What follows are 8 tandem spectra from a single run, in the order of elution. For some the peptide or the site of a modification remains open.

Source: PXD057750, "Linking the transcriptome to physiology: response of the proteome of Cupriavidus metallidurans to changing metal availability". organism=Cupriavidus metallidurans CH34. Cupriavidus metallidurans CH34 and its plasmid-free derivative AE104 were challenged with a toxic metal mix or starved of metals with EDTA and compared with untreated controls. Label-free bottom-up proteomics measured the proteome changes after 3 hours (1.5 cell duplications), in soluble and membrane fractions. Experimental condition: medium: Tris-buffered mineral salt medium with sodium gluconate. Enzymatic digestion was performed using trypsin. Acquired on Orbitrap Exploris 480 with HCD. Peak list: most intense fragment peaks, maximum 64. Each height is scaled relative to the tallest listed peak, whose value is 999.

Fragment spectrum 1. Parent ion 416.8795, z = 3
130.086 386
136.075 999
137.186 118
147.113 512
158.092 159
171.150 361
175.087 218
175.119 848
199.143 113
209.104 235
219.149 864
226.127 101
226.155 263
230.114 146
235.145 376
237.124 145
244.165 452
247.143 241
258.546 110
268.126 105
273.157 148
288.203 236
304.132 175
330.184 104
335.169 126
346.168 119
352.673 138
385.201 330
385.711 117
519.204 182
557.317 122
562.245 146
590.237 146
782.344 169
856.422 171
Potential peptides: no peptide assigned

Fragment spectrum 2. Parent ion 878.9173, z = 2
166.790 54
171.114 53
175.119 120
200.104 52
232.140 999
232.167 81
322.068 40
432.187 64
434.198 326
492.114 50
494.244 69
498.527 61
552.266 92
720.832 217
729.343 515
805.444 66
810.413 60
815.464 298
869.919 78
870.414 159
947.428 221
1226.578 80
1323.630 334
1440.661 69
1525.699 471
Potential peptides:
- IGEPGAERPGMLDSDGR 0.90
Theoretical neutral mass: 1755.8210 Da
Explained intensity: 80%
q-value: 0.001
Annotation:
166.790 54 ?
171.114 53 b2
175.119 120 y1
200.104 52 ?
232.140 999 y2
232.167 81 ?
322.068 40 ?
432.187 64 ?
434.198 326 y4
492.114 50 ?
494.244 69 ?
498.527 61 ?
552.266 92 y10++
720.832 217 y14-NH3++
729.343 515 y14++
805.444 66 ?
810.413 60 b8
815.464 298 ?
869.919 78 parent-H2O++
870.414 159 parent-NH3++
947.428 221 y9
1226.578 80 ?
1323.630 334 b13
1440.661 69 y14-NH3
1525.699 471 b15

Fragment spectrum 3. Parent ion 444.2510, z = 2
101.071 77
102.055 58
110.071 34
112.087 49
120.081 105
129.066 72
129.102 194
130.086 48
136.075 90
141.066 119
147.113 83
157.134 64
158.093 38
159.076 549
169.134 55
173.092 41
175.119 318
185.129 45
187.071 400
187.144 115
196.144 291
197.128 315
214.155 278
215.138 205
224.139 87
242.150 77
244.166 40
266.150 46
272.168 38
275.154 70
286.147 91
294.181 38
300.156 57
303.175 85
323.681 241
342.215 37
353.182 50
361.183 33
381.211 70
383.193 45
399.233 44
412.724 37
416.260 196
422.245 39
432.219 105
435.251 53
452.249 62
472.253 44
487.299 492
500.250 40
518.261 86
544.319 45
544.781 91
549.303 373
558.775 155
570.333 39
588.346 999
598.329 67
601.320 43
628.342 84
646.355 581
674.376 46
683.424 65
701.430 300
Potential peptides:
- DALTALQR 0.98
Theoretical neutral mass: 886.4872 Da
Explained intensity: 57%
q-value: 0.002
Annotation:
101.071 77 Q immonium
102.055 58 ?
110.071 34 ?
112.087 49 R-NH3 immonium
120.081 105 ?
129.066 72 ?
129.102 194 ?
130.086 48 ?
136.075 90 ?
141.066 119 ?
147.113 83 ?
157.134 64 int. AL-CO
158.093 38 y1-NH3
159.076 549 a2
169.134 55 ?
173.092 41 int. TA
175.119 318 y1
185.129 45 int. AL
187.071 400 b2
187.144 115 int. LT-CO
196.144 291 ?
197.128 315 int. LT-H2O
214.155 278 int. LQ-CO
215.138 205 int. LT
224.139 87 ?
242.150 77 int. LQ
244.166 40 ?
266.150 46 ?
272.168 38 ?
275.154 70 ?
286.147 91 y2-NH3
294.181 38 ?
300.156 57 b3
303.175 85 y2
323.681 241 ?
342.215 37 y6-H2O++
353.182 50 ?
361.183 33 ?
381.211 70 ?
383.193 45 b4-H2O
399.233 44 y3-NH3
412.724 37 ?
416.260 196 y3
422.245 39 ?
432.219 105 ?
435.251 53 ?
452.249 62 ?
472.253 44 ?
487.299 492 y4
500.250 40 ?
518.261 86 ?
544.319 45 ?
544.781 91 ?
549.303 373 ?
558.775 155 ?
570.333 39 y5-H2O
588.346 999 y5
598.329 67 ?
601.320 43 ?
628.342 84 ?
646.355 581 ?
674.376 46 ?
683.424 65 y6-H2O
701.430 300 y6

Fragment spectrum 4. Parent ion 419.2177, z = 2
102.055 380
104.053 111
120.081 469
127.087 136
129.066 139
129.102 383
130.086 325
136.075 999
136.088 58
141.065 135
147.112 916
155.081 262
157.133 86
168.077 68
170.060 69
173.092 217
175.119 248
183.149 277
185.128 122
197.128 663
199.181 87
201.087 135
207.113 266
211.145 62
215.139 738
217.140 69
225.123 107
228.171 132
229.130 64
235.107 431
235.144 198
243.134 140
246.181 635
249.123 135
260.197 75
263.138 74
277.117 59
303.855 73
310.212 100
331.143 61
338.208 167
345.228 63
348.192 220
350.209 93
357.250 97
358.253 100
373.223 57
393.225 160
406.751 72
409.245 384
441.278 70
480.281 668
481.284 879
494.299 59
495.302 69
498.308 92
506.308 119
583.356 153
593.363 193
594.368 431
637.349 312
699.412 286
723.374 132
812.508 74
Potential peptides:
- AEMLFAR 0.60
Annotation:
102.055 380 E immonium
104.053 111 M immonium
120.081 469 F immonium
127.087 136 ?
129.066 139 ?
129.102 383 ?
130.086 325 ?
136.075 999 ?
136.088 58 ?
141.065 135 ?
147.112 916 ?
155.081 262 ?
157.133 86 ?
168.077 68 ?
170.060 69 ?
173.092 217 a2
175.119 248 y1
183.149 277 ?
185.128 122 ?
197.128 663 ?
199.181 87 ?
201.087 135 b2
207.113 266 ?
211.145 62 ?
215.139 738 ?
217.140 69 ?
225.123 107 ?
228.171 132 ?
229.130 64 y2-NH3
235.107 431 ?
235.144 198 ?
243.134 140 ?
246.181 635 ?
249.123 135 ?
260.197 75 ?
263.138 74 ?
277.117 59 ?
303.855 73 ?
310.212 100 ?
331.143 61 ?
338.208 167 ?
345.228 63 ?
348.192 220 ?
350.209 93 ?
357.250 97 ?
358.253 100 ?
373.223 57 ?
393.225 160 y3
406.751 72 ?
409.245 384 ?
441.278 70 ?
480.281 668 ?
481.284 879 ?
494.299 59 ?
495.302 69 ?
498.308 92 ?
506.308 119 y4
583.356 153 ?
593.363 193 ?
594.368 431 ?
637.349 312 y5
699.412 286 ?
723.374 132 ?
812.508 74 ?

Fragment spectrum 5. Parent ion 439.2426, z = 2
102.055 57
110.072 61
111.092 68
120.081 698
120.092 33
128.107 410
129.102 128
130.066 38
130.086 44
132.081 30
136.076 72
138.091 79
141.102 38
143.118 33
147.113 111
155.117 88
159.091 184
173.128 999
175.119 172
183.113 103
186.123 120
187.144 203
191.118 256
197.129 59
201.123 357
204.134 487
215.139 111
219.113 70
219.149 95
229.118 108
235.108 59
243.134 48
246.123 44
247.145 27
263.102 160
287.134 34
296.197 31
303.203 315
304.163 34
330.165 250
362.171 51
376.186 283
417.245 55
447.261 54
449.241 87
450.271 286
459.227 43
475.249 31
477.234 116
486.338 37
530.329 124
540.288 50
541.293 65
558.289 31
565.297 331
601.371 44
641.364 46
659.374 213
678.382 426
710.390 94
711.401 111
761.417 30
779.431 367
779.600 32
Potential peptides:
- AFELLER 0.80
Annotation:
102.055 57 E immonium
110.072 61 ?
111.092 68 ?
120.081 698 F immonium
120.092 33 ?
128.107 410 ?
129.102 128 ?
130.066 38 ?
130.086 44 ?
132.081 30 ?
136.076 72 ?
138.091 79 ?
141.102 38 ?
143.118 33 ?
147.113 111 ?
155.117 88 ?
159.091 184 ?
173.128 999 ?
175.119 172 y1
183.113 103 ?
186.123 120 ?
187.144 203 ?
191.118 256 a2
197.129 59 ?
201.123 357 ?
204.134 487 ?
215.139 111 ?
219.113 70 b2
219.149 95 ?
229.118 108 ?
235.108 59 ?
243.134 48 ?
246.123 44 ?
247.145 27 ?
263.102 160 ?
287.134 34 y2-NH3
296.197 31 ?
303.203 315 ?
304.163 34 y2
330.165 250 ?
362.171 51 ?
376.186 283 ?
417.245 55 y3
447.261 54 ?
449.241 87 ?
450.271 286 ?
459.227 43 ?
475.249 31 ?
477.234 116 ?
486.338 37 ?
530.329 124 y4
540.288 50 ?
541.293 65 ?
558.289 31 ?
565.297 331 ?
601.371 44 ?
641.364 46 y5-H2O
659.374 213 y5
678.382 426 ?
710.390 94 ?
711.401 111 ?
761.417 30 ?
779.431 367 ?
779.600 32 ?
Further peaks fit a co-eluting peptide: VTLDFVGK, charge 2, m/z 439.75; its peaks: y1 147.113, b2 201.123, y2 204.134, y3 303.203, y4 450.271, y5 565.297, y6 678.382, y7 779.431

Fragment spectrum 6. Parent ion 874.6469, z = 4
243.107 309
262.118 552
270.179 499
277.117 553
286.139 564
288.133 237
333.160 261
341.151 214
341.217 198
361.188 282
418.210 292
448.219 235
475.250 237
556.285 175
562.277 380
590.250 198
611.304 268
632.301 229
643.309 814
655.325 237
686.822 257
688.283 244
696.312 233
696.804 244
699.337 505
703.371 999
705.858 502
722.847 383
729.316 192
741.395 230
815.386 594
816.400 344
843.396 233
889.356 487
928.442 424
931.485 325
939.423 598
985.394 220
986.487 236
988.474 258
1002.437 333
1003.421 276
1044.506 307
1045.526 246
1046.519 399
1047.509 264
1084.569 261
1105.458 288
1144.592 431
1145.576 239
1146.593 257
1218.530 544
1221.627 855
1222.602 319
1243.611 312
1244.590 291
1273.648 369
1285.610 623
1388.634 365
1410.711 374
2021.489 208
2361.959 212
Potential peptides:
- GAGQQM(ox)NDALGGQFEVMSTNASPM(ox)LTQHMQAGR 0.90
Theoretical neutral mass: 3494.5435 Da
Explained intensity: 23%
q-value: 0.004
Annotation:
243.107 309 int. GGQ
262.118 552 ?
270.179 499 ?
277.117 553 ?
286.139 564 ?
288.133 237 ?
333.160 261 ?
341.151 214 ?
341.217 198 ?
361.188 282 ?
418.210 292 ?
448.219 235 ?
475.250 237 ?
556.285 175 ?
562.277 380 y5
590.250 198 ?
611.304 268 ?
632.301 229 ?
643.309 814 y11++
655.325 237 ?
686.822 257 y12++
688.283 244 ?
696.312 233 ?
696.804 244 ?
699.337 505 y6
703.371 999 ?
705.858 502 ?
722.847 383 ?
729.316 192 ?
741.395 230 ?
815.386 594 ?
816.400 344 ?
843.396 233 ?
889.356 487 b9
928.442 424 y8
931.485 325 ?
939.423 598 ?
985.394 220 b10-NH3
986.487 236 ?
988.474 258 y18++
1002.437 333 b10
1003.421 276 ?
1044.506 307 ?
1045.526 246 ?
1046.519 399 ?
1047.509 264 ?
1084.569 261 ?
1105.458 288 ?
1144.592 431 ?
1145.576 239 ?
1146.593 257 ?
1218.530 544 ?
1221.627 855 ?
1222.602 319 ?
1243.611 312 ?
1244.590 291 ?
1273.648 369 ?
1285.610 623 y11
1388.634 365 y26-NH3++
1410.711 374 ?
2021.489 208 ?
2361.959 212 ?

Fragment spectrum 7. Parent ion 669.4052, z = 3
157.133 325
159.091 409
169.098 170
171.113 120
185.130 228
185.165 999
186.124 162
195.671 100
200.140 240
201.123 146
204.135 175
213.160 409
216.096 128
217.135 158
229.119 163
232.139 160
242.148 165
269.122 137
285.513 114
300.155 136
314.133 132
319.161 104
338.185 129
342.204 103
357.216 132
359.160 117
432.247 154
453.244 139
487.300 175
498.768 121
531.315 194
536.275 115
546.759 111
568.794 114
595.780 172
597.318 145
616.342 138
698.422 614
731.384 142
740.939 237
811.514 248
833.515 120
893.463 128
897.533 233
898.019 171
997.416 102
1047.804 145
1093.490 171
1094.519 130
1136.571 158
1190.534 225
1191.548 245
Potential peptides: no peptide assigned

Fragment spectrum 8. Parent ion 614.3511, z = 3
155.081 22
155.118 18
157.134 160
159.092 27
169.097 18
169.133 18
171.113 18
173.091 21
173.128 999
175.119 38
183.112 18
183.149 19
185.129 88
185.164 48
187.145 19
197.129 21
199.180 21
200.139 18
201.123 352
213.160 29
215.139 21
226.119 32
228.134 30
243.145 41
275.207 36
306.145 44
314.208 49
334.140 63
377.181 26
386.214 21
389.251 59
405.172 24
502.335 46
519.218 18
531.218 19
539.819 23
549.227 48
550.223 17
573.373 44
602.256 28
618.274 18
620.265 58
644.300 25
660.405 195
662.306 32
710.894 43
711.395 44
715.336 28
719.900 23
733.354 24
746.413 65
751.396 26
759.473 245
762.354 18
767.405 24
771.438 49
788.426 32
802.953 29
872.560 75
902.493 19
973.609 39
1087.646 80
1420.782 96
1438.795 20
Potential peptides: unknown